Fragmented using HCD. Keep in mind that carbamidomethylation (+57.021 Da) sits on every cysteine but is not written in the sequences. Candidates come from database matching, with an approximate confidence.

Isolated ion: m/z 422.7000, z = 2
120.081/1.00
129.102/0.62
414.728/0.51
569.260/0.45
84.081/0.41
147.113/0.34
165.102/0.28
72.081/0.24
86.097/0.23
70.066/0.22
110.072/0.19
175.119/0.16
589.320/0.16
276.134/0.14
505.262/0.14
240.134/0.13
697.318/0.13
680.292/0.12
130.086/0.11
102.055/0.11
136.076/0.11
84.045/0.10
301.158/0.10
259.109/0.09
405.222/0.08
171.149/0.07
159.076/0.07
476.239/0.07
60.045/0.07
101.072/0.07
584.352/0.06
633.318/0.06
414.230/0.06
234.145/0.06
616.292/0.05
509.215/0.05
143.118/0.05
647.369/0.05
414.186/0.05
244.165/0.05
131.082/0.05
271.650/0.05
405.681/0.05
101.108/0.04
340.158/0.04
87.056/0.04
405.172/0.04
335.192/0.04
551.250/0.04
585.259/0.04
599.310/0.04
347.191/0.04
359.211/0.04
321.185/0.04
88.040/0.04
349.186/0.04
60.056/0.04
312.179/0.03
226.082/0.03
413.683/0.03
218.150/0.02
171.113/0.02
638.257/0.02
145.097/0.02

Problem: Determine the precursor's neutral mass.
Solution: 843.385 Da; that is (m/z − 1.00728) times 2.

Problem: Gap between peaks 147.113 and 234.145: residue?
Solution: For a gap of 87.032, the match is serine (S), with residue mass 87.032.

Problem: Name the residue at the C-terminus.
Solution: Lysine (K)

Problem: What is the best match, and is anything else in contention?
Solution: FQSM[Oxidation]TSK (secure, 99%)

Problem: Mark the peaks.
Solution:
60.045 imm S
84.045 imm Q-17
84.081 imm K-17
101.072 imm Q
101.108 imm K
120.081 imm F
129.102 y1-18
130.086 y1-17
147.113 y1
234.145 y2
259.109 b2-17
276.134 b2
335.192 y3
340.158 y6-18^2+
414.186 parent-17^2+
505.262 y5-64
551.250 y5-18
569.260 y5
633.318 y6-64
680.292 y6-17
697.318 y6

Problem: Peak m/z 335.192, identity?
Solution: The ion observed at m/z 335.192 is y3. It represents the last 3 residues (TSK), charge 1+.

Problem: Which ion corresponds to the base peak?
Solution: m/z 120.081: imm F, the immonium ion of phenylalanine.

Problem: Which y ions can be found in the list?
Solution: y1, y2, y3, y5 and y6.